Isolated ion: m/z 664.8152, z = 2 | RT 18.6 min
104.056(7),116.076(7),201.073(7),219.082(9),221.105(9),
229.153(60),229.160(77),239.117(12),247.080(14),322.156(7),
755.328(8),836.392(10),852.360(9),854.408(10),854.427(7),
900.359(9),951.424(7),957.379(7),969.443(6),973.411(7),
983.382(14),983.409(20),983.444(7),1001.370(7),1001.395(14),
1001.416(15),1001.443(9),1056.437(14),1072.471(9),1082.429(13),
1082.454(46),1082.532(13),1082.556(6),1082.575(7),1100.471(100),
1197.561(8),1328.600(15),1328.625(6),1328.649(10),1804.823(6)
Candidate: MDSGDGVTHTVPI
Chance of being right: 0.90
Modifications: none
Formula: C55H89N15O21S
Monoisotopic mass: 1327.6078 Da
Explained intensity: 52%
Order not fixed by the main ion series: M1-D2, S3-H9
Fragment ions: b11 at 1100.471, y2 at 229.153, b11-H2O at 1082.454, b10 at 1001.395, b2 at 247.080, b10-H2O at 983.382, internal TH at 239.117, internal TH-H2O at 221.105, a11 at 1072.471, b9 at 900.359, a2 at 219.082, b12 at 1197.561, a10 at 973.411, a1 at 104.056, p at 1328.625, y11 at 1082.556

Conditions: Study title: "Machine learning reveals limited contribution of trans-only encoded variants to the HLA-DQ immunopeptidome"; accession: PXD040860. The sample material stems from Homo sapiens. The sample: run type: fraction series; strain: IHW09100; material: HLA-homozygous B lymphoblastoid cells; medium: RPMI with 15% fetal bovine serum and sodium pyruvate; extract: HLA-DQ-bound peptides (SPVL3 antibody affinity eluate); fraction: RP-HPLC fraction 19. Protease: none. The data come from TripleTOF 5600.